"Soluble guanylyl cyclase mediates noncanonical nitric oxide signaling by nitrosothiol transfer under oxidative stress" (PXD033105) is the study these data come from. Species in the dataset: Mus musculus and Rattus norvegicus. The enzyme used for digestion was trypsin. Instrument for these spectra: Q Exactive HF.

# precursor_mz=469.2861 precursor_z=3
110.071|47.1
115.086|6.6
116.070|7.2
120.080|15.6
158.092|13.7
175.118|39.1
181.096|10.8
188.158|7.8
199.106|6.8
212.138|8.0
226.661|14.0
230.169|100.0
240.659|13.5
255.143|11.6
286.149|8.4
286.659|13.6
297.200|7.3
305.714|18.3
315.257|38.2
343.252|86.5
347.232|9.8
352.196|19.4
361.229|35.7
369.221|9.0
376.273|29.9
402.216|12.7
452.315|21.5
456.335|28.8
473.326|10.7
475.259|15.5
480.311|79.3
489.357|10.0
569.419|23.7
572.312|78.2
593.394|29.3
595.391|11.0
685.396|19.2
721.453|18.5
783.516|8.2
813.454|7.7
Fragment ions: 175.118 (y1+), 475.259 (y4+), 572.312 (y5+), 286.659 (y5++), 685.396 (y6+), 813.454 (y7+), 343.252 (b1+), 480.311 (b2+), 240.659 (b2++), 593.394 (b3+), 297.200 (b3++), 721.453 (b4+), 361.229 (b4++), 158.092 (y1-NH3+), 286.149 (y2-NH3+), 315.257 (a1+), 452.315 (a2+), 181.096 (internal PT-H2O), 199.106 (internal PT), 110.071 (immonium H), 230.169 (whole tag)
Peptide call: [TMT6plex]-LHLQLPTAQR
Certainty: firm, 99%
Modified residues: a TMT 6/10/11-plex tag on the N-terminus; Chemical formula: C60[13C]4H109N18[15N]O16; Theoretical neutral mass: 1404.8404 Da; Precursor mass error: -2.8 ppm; Explained intensity: 72%; Backbone bonds with an ion: 7 of 9; Observed mass: 1404.836 Da; Stretches of unproven order: T7-Q9